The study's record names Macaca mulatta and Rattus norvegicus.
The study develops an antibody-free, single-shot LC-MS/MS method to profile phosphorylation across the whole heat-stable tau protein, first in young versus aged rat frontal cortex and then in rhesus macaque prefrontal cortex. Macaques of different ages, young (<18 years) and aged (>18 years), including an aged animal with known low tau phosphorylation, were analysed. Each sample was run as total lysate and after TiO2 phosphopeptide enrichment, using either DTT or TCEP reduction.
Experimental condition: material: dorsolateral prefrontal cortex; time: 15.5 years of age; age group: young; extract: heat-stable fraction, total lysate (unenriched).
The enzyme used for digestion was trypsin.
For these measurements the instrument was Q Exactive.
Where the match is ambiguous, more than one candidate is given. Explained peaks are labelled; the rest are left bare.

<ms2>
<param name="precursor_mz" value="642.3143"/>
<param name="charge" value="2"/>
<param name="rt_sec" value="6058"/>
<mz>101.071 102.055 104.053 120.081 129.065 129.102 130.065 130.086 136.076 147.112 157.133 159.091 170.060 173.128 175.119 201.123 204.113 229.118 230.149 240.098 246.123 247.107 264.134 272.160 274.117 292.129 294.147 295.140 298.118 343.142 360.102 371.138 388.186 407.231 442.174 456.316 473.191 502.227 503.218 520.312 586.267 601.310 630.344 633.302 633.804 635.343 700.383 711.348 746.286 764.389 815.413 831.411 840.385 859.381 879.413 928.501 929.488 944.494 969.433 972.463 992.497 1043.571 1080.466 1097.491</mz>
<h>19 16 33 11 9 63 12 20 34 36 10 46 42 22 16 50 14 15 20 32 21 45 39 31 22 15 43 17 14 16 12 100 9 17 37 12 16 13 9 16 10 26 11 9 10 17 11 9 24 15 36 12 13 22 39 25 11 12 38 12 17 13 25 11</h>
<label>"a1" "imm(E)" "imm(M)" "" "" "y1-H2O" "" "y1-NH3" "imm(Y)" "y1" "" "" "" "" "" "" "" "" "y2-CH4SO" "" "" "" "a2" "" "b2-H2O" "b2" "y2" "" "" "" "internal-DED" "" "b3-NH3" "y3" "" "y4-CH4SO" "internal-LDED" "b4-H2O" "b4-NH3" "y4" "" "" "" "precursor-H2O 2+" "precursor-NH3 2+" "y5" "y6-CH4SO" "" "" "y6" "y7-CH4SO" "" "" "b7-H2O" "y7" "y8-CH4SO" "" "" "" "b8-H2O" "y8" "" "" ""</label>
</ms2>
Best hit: QYLDEDLLM(+15.99)K
Chance of being right: 99%
Modified residues: oxidation on M9; Elemental formula: C56H90N12O20S; Calculated mass: 1282.6115 Da; Intensity explained: 47%; Backbone bonds with an ion: 8 of 9; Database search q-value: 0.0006; Stretches of unproven order: Q1-Y2